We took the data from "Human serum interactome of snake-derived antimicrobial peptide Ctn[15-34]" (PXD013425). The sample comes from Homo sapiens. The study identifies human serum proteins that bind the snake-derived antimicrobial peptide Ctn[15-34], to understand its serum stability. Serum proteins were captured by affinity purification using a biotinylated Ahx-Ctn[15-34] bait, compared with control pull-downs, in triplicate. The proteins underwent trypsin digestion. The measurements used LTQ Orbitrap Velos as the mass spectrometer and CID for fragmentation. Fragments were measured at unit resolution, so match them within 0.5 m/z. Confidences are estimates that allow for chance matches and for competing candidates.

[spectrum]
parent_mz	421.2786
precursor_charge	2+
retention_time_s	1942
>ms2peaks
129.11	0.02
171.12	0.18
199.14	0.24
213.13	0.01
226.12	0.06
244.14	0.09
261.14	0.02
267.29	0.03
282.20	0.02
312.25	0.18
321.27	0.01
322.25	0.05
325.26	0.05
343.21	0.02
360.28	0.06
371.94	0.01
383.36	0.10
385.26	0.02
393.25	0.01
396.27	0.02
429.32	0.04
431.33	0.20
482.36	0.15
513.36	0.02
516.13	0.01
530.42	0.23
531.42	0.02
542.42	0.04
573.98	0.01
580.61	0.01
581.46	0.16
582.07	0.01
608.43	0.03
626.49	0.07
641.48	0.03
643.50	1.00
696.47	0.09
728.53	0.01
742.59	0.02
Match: VLVAVNVK
Probability correct: 50%
Lower-ranked matches: VVLAVNVK (prob. 45%)
Measured neutral mass: 840.543 Da
Explained peaks (best match): y3 at 360.28 | y5 at 530.42 | y7 at 742.59 | b3 at 312.25 | b4 at 383.36 | b5 at 482.36 | y1-H2O at 129.11 | y3-NH3 at 343.21 | y5-NH3 at 513.36 | y5 iso1 at 531.42